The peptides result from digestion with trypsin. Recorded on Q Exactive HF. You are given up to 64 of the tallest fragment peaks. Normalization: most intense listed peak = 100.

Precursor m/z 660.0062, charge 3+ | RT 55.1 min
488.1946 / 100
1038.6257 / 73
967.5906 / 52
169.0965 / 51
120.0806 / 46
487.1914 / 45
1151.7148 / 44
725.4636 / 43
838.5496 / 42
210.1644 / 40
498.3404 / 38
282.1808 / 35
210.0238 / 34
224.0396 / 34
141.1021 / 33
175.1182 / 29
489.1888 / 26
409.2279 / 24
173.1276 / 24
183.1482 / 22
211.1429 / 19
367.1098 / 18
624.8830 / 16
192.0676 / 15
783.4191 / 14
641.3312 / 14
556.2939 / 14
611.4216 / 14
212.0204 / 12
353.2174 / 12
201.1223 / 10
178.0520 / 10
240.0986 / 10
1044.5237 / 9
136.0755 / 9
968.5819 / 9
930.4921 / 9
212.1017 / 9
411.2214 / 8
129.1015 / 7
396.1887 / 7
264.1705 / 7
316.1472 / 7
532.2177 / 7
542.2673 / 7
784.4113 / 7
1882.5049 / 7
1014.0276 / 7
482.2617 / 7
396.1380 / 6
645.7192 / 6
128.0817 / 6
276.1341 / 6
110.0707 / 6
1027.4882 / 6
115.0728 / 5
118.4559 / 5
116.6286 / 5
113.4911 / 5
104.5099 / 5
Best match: QQVGFVFQNFNLFPHR
Estimated confidence: highly likely, 90%
Mods: none
Chemical formula: C94H132N26O22
Monoisotopic mass: 1977.0009 Da
Backbone bonds with an ion: 6 of 15
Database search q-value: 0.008
Neutral mass: 1976.997 Da
Fragment assignments: 110.0707 -> immonium H, 120.0806 -> immonium F, 175.1182 -> y1, 240.0986 -> b2-NH3, 396.1887 -> b4-NH3, 409.2279 -> y3, 542.2673 -> b5-H2O, 556.2939 -> y4, 641.3312 -> b6-H2O, 783.4191 -> y6, 930.4921 -> y7, 1027.4882 -> y8-NH3, 1044.5237 -> y8
Likely co-fragmented peptide: APLAELNLPLLR/2 at m/z 660.41, with 169.0965 -> b2, 282.1808 -> b3, 353.2174 -> b4, 611.4216 -> y5, 725.4636 -> y6, 838.5496 -> y7, 967.5906 -> y8, 1038.6257 -> y9